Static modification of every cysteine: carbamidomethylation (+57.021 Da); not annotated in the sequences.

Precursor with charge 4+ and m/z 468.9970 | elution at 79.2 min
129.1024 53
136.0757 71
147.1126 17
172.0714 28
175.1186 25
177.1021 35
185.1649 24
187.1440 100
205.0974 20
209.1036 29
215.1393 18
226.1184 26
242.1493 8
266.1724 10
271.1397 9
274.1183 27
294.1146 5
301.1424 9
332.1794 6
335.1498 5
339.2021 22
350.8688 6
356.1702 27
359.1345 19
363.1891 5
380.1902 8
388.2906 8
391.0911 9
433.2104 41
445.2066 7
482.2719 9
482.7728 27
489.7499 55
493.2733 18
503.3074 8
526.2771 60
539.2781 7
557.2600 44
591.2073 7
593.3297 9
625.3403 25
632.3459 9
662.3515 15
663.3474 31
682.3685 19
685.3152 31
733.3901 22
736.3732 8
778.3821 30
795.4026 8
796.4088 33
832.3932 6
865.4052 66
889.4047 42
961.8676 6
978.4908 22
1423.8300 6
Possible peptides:
1. AHFIGVGNVLSDCDLKK, fairly high, 90%
2. AHFIGVGNVISDCDLKK, very low, 5%
Leucine and isoleucine cannot be told apart here.
Mods: only the fixed ones
Monoisotopic mass: 1871.9564 Da
Precursor error: +1.3 ppm
Bond coverage: 12 of 16
Neutral mass: 1871.959 Da
Fragment annotation (best match): {"y1-H2O": 129.1024, "y1": 147.1126, "b2": 209.1036, "VGN internal": 271.1397, "y5++": 332.1794, "b3": 356.1702, "y3": 388.2906, "DCD internal": 391.0911, "y7++": 433.2104, "y8++": 489.7499, "b5": 526.2771, "y9++": 539.2781, "b6": 625.3403, "y5": 663.3474, "b7": 682.3685, "y6": 778.3821, "b8": 796.4088, "y7": 865.4052, "y8": 978.4908}

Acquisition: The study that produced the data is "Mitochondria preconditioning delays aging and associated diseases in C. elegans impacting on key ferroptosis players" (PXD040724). Origin (species): Caenorhabditis elegans. The proteins had been digested by trypsin. Recorded on Q Exactive.